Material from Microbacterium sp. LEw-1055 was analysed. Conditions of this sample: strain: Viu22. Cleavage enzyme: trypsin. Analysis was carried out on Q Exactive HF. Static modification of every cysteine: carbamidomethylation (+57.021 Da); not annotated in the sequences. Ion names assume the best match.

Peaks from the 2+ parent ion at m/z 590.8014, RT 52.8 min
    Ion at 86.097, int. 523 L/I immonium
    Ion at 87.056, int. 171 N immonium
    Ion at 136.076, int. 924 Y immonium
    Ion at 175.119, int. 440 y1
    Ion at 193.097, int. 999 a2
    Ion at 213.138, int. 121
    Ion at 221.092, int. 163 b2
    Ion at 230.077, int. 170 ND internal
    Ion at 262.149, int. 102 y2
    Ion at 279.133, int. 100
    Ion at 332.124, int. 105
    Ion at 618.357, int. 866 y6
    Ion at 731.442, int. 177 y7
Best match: GYNDISAVVSR - 99%
Calculated mass: 1179.5884 Da
Intensity explained: 93%
Precursor neutral mass: 1179.588 Da
Residues whose order the peaks leave open: G1-Y2, N3-D4, S6-V9